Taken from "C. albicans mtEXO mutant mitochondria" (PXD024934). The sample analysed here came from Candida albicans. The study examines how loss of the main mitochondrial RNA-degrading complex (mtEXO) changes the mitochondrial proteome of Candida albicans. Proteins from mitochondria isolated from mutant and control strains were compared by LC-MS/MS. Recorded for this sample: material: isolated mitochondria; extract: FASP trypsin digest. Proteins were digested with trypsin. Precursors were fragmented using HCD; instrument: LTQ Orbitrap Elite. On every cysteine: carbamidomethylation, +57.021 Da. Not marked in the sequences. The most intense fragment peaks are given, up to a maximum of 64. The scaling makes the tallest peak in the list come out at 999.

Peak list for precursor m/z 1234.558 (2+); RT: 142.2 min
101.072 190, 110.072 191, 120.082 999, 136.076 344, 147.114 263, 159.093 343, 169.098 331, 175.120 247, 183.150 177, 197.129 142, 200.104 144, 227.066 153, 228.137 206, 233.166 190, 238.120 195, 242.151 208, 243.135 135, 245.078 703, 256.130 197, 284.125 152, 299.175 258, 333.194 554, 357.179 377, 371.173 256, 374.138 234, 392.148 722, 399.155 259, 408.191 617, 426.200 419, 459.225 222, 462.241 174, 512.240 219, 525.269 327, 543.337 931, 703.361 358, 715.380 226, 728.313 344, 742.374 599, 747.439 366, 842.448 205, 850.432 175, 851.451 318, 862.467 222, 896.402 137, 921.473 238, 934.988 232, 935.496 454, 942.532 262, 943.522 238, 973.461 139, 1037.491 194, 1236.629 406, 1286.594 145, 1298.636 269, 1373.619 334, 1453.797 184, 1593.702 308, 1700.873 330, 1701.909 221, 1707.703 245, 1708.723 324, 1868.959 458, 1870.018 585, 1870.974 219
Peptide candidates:
#1 EDFLQQNGYSSYDAFCPIWK: 0.99
Modifications: only the fixed ones
Matched intensity: 35%
Protein: V-type proton ATPase catalytic subunit A (TFP1, Q5AJB1)
Position in protein: 524-543
Neutral mass: 2467.101 Da
Residues the ladder does not order: E1-D2, L4-N7, G8-Y9, S11-D13, P17-I18
Ions assigned: 120.08 = Imm-F; 543.34 = y4; 392.15 = b3; 245.08 = b2; 333.19 = y2; 703.36 = y5; 136.08 = Imm-Y; 159.09 = Imm-W; 1373.62 = y11; 1593.70 = y13; 147.11 = y1; 921.47 = y7; 374.14 = b3-18; 101.07 = Imm-Q; 850.43 = y6; 227.07 = b2-18; 1286.59 = y10